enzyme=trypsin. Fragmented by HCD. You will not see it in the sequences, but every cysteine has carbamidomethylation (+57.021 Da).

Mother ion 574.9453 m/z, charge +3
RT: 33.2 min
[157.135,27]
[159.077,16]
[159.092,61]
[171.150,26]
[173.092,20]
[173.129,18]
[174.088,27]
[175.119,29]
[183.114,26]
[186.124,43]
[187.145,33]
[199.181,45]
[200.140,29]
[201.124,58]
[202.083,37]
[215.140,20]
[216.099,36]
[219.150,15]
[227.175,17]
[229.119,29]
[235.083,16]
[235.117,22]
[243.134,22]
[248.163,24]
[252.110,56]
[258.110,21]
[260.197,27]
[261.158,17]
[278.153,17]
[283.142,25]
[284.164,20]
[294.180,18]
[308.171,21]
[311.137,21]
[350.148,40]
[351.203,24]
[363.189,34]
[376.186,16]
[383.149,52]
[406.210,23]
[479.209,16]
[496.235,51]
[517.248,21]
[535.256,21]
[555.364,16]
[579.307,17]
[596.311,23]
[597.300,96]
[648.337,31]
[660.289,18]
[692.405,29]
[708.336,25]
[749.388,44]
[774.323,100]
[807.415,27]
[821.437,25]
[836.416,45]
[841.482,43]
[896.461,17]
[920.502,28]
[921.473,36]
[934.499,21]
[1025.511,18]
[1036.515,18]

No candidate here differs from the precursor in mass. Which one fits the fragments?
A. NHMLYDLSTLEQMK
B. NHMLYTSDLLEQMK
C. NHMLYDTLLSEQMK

A, that is, NHMLYDLSTLEQMK. Matches (b and y ions) = 10 for A, 7 for B and 7 for C.

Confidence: near certain
Matched peaks: 235.083 is b2-NH3, 252.110 is b2, 278.153 is y2, 383.149 is b3, 406.210 is y3, 479.209 is b4-NH3, 496.235 is b4, 517.248 is y4-H2O, 535.256 is y4, 648.337 is y5, 749.388 is y6, 774.323 is b6, 836.416 is y7